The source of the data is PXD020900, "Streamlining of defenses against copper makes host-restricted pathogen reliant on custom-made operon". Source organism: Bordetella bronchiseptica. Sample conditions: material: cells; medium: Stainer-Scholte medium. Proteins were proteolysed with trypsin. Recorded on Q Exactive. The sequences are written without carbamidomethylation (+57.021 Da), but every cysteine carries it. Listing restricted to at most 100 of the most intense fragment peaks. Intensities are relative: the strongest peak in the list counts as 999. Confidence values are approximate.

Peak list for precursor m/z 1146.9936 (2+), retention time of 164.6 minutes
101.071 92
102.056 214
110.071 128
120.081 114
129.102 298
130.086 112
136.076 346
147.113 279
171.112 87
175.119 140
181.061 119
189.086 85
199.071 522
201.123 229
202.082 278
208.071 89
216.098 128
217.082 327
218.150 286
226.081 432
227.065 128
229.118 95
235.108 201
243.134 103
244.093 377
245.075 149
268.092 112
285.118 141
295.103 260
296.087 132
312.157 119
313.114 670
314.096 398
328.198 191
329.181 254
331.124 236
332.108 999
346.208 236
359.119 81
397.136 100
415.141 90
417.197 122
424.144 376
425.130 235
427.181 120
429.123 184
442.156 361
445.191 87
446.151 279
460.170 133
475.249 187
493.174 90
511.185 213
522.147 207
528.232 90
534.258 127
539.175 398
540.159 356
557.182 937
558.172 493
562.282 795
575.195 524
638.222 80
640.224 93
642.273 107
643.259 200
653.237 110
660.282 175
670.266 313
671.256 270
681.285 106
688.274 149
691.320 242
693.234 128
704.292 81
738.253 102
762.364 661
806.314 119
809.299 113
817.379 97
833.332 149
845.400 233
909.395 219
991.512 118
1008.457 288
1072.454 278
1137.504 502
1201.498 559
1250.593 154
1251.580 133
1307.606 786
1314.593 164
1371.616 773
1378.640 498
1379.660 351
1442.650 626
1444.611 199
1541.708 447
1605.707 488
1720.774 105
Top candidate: ENSEDIYAGIEYM(+15.99)AESEQAK
Match confidence: very high
Could also be: none in contention
Mass error: -0.6 ppm
Share of listed intensity explained: 76%
Cleavages seen: 18 of 19
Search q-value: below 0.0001
From protein: Isocitrate dehydrogenase [NADP] (icd, A0ABR4RLH2)
Residues: 156-175
Neutral mass: 2291.973 Da
Peak annotations: 332.11 (int SED), 557.18 (b5-H2O), 562.28 (y5), 1307.61 (y12-CH4SO), 1371.62 (y12), 313.11 (b3-H2O), 762.36 (y7), 1442.65 (y13), 1201.50 (y10), 575.20 (b5), 199.07 (int SE-H2O), 1137.50 (y10-CH4SO), 1378.64 (y13-CH4SO), 558.17 (b5-NH3), 1605.71 (y14), 1541.71 (y14-CH4SO), 226.08 (b2-H2O), 314.10 (b3-NH3), 244.09 (b2), 442.16 (b4-H2O), 136.08 (imm(Y)), 217.08 (int SE), 670.27 (b6-H2O), 129.10 (y1-H2O), 1008.46 (y9-CH4SO), 218.15 (y2), 147.11 (y1), 446.15 (int NSED), 202.08 (int NS), 1072.45 (y9), 671.26 (b6-NH3), 329.18 (y3-NH3), 691.32 (y6), 346.21 (y3), 331.12 (b3), 845.40 (y8-CH4SO), 201.12 (y2-NH3), 909.40 (y8), 102.06 (a1), 511.19 (int EYM(+15.99)A), 235.11 (int YA), 328.20 (y3-H2O), 475.25 (y4), 660.28 (a6), 1314.59 (y11), 1250.59 (y11-CH4SO), 688.27 (b6), 245.08 (int ED), 833.33 (b7-H2O), 460.17 (b4), 216.10 (a2), 227.07 (b2-NH3), 130.09 (y1-NH3), 243.13 (int IE), 229.12 (int DI), 101.07 (imm(Q)), 445.19 (int SEDI), 171.11 (int GI), 189.09 (int SE-CO)